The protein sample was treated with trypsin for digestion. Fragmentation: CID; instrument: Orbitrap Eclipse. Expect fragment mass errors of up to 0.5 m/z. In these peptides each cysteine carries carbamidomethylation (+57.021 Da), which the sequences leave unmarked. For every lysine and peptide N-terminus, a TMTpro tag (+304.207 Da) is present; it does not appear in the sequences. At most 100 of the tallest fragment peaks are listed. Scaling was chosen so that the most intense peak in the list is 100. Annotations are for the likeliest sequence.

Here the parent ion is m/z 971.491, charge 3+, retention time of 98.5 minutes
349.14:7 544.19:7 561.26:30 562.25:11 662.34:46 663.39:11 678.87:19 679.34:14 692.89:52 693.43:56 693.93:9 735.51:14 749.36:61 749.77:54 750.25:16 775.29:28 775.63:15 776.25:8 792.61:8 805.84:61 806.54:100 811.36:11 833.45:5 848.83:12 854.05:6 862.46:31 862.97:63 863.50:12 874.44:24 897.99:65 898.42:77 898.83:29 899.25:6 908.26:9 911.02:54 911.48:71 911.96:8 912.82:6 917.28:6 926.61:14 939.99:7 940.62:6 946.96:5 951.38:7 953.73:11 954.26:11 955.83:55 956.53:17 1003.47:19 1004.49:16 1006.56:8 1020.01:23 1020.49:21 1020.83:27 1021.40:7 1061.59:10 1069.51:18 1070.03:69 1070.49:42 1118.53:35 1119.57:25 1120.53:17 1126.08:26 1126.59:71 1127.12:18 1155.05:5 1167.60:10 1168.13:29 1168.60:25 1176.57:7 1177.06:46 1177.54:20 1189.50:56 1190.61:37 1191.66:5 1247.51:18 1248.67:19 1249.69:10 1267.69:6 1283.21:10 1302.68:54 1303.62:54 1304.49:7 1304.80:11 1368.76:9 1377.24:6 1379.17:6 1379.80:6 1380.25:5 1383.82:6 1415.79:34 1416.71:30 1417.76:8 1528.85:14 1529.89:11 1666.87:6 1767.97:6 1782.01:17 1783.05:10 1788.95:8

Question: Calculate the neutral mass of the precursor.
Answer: That works out to 2911.451 Da: (m/z − 1.00728) × 3.

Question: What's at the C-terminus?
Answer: It is arginine (R).

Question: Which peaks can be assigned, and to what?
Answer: 349.14: y(3), 561.26: y(5), 662.34: y(6), 775.29: y(7), 874.44: y(8), 1003.47: y(9), 1189.50: y(11), 1302.68: y(12), 1415.79: y(13), 1528.85: y(14), 833.45: y(15)^2+, 926.61: y(17)^2+, 1061.59: b(6), 1247.51: b(8), 692.89: b(9)^2+, 749.36: b(10)^2+, 805.84: b(11)^2+, 862.46: b(12)^2+, 955.83: b(14)^2+, 1020.01: b(15)^2+, 1070.03: b(16)^2+, 1126.08: b(17)^2+, 1177.06: b(18)^2+, 544.19: y(5)-NH3, 1167.60: b(18)-H2O^2+, 897.99: y(16)^2+ or b(13)^2+, 1118.53: y(10) or b(7), 562.25: y(5) isotope, 663.39: y(6) isotope, 1190.61: y(11) isotope, 1303.62: y(12) isotope, 1416.71: y(13) isotope, 1529.89: y(14) isotope

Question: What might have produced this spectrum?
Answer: FEFGFEGEHLILADEVLTPDSSR [0.99]

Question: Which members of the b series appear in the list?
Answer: b6, b8, b9, b10, b11, b12, b14, b15, b16, b17 and b18.